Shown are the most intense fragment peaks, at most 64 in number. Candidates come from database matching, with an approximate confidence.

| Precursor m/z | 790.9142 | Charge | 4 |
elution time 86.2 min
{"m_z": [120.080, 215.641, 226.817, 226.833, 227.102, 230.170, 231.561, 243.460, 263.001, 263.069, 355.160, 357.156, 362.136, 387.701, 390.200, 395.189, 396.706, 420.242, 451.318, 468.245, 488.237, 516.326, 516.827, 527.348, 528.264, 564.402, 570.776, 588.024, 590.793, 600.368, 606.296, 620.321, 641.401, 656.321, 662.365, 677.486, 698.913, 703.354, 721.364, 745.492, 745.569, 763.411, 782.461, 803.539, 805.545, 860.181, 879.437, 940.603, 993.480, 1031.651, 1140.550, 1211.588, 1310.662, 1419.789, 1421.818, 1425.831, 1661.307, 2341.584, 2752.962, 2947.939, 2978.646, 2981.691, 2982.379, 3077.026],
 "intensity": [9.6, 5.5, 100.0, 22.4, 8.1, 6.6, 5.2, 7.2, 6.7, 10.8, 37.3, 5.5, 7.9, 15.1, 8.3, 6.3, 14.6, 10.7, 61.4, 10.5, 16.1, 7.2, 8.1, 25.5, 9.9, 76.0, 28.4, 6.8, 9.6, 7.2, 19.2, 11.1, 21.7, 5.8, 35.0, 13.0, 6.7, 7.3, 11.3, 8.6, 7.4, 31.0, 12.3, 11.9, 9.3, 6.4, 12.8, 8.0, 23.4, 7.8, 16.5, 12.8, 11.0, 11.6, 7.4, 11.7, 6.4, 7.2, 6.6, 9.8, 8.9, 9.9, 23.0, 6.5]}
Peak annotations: 451.318 is y1 +K[TMTpro], 564.402 is y2 +I, 677.486 is y3 +I, 805.545 is y4 +Q, 1031.651 is y6 +PE, 516.326 is y6++, 600.368 is y8++ +PA, 620.321 is b3 +[TMTpro]-EAD, 721.364 is b4 +T, 879.437 is b6 +AS, 993.480 is b7 +N, 1140.550 is b8 +F, 1211.588 is b9 +A, 1310.662 is b10 +V, 703.354 is b4-H2O, 355.160 is int(PEQ), 362.136 is int(VDM[Oxidation]), 390.200 is int(IFE), 395.189 is int(EPAP), 468.245 is int(PEQI), 120.080 is imm. F, 516.827 is y6++ M+1
Leading candidate: [TMTpro]-EADTASNFAVDM[Oxidation]IFEPAPEQIIK[TMTpro]
Estimated confidence: 99%
Next best: none close
Molecular formula: C129[13C]14H224N28[15N]4O45S
Calculated monoisotopic mass: 3159.6295 Da
Backbone bonds with an ion: 13 of 22
Neutral mass: 3159.628 Da

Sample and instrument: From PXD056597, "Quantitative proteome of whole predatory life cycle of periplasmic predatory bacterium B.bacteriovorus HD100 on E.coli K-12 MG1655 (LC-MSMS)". The sample is from Bdellovibrio bacteriovorus HD100. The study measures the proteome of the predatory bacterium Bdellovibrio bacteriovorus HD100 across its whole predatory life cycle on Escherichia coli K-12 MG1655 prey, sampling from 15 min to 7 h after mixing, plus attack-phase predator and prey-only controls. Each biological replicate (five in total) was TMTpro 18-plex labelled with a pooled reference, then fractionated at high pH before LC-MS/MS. Sample details: strain: HD100 and K-12 MG1655; material: cell pellet; genotype: wild type; medium: Ca/HEPES buffer. Cleavage enzyme: trypsin. The mass spectrometer used for acquisition was Orbitrap Fusion Lumos.